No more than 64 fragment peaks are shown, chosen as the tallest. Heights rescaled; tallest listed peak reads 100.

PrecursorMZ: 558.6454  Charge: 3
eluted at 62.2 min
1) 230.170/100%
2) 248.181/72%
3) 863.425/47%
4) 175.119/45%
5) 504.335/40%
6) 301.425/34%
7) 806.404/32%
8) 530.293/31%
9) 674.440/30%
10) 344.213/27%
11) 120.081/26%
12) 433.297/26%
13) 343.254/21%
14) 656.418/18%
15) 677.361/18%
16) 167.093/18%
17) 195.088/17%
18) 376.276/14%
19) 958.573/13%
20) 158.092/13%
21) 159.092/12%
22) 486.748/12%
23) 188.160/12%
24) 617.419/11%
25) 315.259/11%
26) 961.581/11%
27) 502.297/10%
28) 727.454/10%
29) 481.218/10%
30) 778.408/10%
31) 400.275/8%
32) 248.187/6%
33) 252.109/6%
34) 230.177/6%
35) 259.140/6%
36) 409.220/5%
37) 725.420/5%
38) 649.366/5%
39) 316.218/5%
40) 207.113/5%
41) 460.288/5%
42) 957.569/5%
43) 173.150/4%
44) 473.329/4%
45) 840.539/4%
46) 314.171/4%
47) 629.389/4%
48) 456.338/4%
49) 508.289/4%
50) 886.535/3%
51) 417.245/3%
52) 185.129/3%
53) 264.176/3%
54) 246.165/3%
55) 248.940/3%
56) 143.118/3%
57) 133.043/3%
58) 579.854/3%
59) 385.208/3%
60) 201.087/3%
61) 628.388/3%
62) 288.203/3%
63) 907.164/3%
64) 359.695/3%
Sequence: [TMT6plex]-NWFEGHGLAGK[TMT6plex] (confident)
PTMs: a TMT 6/10/11-plex tag on the N-terminus and a TMT 6/10/11-plex tag on K11
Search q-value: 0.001
From protein: Protein unc-45 homolog A (Unc45a, Q99KD5)
Taxon: Mus musculus
Residues whose order the peaks leave open: none
Fragment annotation: F immonium (120.08), W immonium (159.09), intact tag (230.17), int GHG (252.11), a(1) (316.22), b(1) (344.21), y(1) (376.28), y(2) (433.30), a(2) (502.30), y(3) (504.34), b(2) (530.29), y(4) (617.42), a(3) (649.37), y(5) (674.44), b(3) (677.36), a(4) (778.41), b(4) (806.40), b(5) (863.43)
Likely also present: [TMT6plex]-IIAEALTR, 2+, precursor 558.35. Ions: y(1) (175.12), b(2) (456.34), y(4) (460.29), b(4) (656.42), b(5) (727.45), b(6) (840.54)

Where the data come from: Taxon: Mus musculus. Sample details: run type: fraction series; material: hippocampus; time: 12 months of age; extract: RIPA-insoluble fraction (8 M urea, 2% SDS); tmt mix: wild type and N40K transgenic; fraction: 25. The proteins were cleaved with trypsin. Instrument and fragmentation method: Q Exactive HF, HCD.